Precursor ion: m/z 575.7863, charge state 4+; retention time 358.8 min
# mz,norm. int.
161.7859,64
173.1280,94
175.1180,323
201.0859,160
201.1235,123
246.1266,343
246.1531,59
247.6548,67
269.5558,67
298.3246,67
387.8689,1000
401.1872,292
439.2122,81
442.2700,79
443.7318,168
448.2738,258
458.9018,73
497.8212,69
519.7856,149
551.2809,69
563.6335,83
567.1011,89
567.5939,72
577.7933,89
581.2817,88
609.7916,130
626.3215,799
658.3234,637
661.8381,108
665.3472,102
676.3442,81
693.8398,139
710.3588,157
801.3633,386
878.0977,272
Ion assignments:
175.1180	y1
581.2817	y10++
609.7916	y11++
658.3234	y12++
439.2122	y12+++
693.8398	y13++
801.3633	b7
401.1872	b7++
577.7933	y11-CH4SO++
626.3215	y12-CH4SO++
661.8381	y13-CH4SO++
551.2809	internal-PGPIAD
Hits:
1) DGVRVNC[Carbamidomethyl]IAPGPIADTEGM[Oxidation]RR, highly likely, 90%
Formula: C93H158N32O32S2
Calculated mass: 2299.1161 Da
Precursor mass error: -0.0 ppm
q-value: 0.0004
From protein: Peroxisomal 2,4-dienoyl-CoA reductase [(3E)-enoyl-CoA-producing] (TRIADDRAFT_31628, B3S9I0)
Neutral mass: 2299.116 Da

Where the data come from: Sampled organism(s): Trichoplax sp. H2. Proteins were cut into peptides with trypsin. The instrument was Q Exactive, and the fragmentation method was HCD.